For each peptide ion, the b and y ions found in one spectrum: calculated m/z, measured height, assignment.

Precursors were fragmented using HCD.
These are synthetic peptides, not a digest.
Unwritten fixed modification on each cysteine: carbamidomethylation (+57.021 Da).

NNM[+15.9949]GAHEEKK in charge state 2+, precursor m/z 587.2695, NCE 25
147.113 999 y_1
229.093 317 b_2
275.208 877 y_2
376.129 219 b_3
404.250 414 y_3
473.227 390 y_8++
504.187 122 b_5
514.217 366 b_9++
530.248 707 y_9++
533.293 317 y_4
641.246 219 b_6
670.352 317 y_5
741.389 146 y_6
770.289 463 b_7
798.410 731 y_7
899.331 975 b_8
945.446 366 y_8
1027.426 487 b_9

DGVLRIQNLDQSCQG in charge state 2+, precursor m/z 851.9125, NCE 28
204.098 680 y_2
272.124 276 b_3
364.129 595 y_3
448.751 64 b_8++
451.161 234 y_4
541.309 361 b_5
562.807 170 b_10++
579.219 64 y_5
626.836 85 b_11++
654.393 361 b_6
670.352 213 b_12++
694.246 106 y_6
782.452 808 b_7
807.330 85 y_7
896.495 531 b_8
1009.579 999 b_9
1124.606 999 b_10
1252.664 723 b_11
1318.617 149 y_11
1339.696 574 b_12
1499.727 510 b_13

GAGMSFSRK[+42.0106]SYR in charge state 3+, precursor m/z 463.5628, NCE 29
129.066 100 b_2
175.119 30 y_1
186.087 60 b_3
419.730 30 y_6++
425.214 10 y_3
493.264 80 y_7++
536.780 490 y_8++
595.320 20 y_4
602.301 140 y_9++
630.811 999 y_10++
666.330 10 y_11++

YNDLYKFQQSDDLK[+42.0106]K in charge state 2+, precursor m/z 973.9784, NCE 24
147.113 230 y_1
278.114 110 b_2
317.218 539 y_2
393.140 729 b_3
430.302 569 y_3
506.225 649 b_4
545.329 509 y_4
639.838 80 y_10++
669.288 290 b_5
721.370 80 y_11++
747.388 450 y_6
777.912 390 y_12++
797.383 100 b_6
835.425 380 y_13++
875.447 350 y_7
892.447 260 y_14++
900.926 120 b_14++
944.451 400 b_7
1003.505 460 y_8
1072.510 280 b_8
1150.574 999 y_9
1200.568 120 b_9
1278.669 829 y_10
1402.627 270 b_11
1441.732 310 y_11
1517.654 290 b_12
1630.738 100 b_13
1800.844 100 b_14

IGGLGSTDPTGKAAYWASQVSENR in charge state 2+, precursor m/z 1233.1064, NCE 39
171.113 410 b_2
175.119 679 y_1
228.134 849 b_3
289.162 639 y_2
418.204 190 y_3
505.237 599 y_4
604.305 400 y_5
701.346 190 b_8
732.363 250 y_6
819.396 699 y_7
882.937 140 y_16++
890.433 869 y_8
1076.512 819 y_9
1239.575 599 y_10
1310.612 709 y_11
1381.650 999 y_12
1509.745 120 y_13
1566.766 260 y_14
1764.866 440 y_16

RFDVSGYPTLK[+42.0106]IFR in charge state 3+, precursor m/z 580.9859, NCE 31
175.119 70 y_1
303.192 20 y_4++
322.187 120 y_2
359.734 20 y_5++
419.204 110 b_3
435.271 160 y_3
458.784 609 y_7++
518.272 60 b_4
605.377 310 y_4
662.326 999 b_6
718.461 340 y_5
819.509 390 y_6
825.389 769 b_7
916.561 739 y_7
1023.489 50 b_9
1136.573 20 b_10

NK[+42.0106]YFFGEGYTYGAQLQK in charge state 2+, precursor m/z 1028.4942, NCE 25
147.113 60 y_1
275.171 90 y_2
285.156 999 b_2
388.255 120 y_3
448.219 659 b_3
516.314 100 y_4
587.351 30 y_5
595.287 340 b_4
644.373 290 y_6
742.356 150 b_5
799.377 30 b_6
807.436 180 y_7
886.420 60 y_15++
908.484 250 y_8
928.420 100 b_7
971.473 80 y_16++
985.441 20 b_8
1071.547 130 y_9
1128.568 539 y_10
1148.505 70 b_9
1249.552 30 b_10
1257.611 170 y_11
1314.632 759 y_12
1412.616 20 b_11
1461.701 519 y_13
1608.769 509 y_14
1771.833 290 y_15

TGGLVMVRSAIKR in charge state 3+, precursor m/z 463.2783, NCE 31
159.076 160 b_2
175.119 140 y_1
216.098 140 b_3
329.182 40 b_4
365.738 20 y_6++
415.272 50 y_7++
428.250 10 b_5
480.792 270 y_8++
530.326 609 y_9++
574.367 10 y_5
586.868 180 y_10++
607.358 30 b_12++
615.379 809 y_11++
643.890 999 y_12++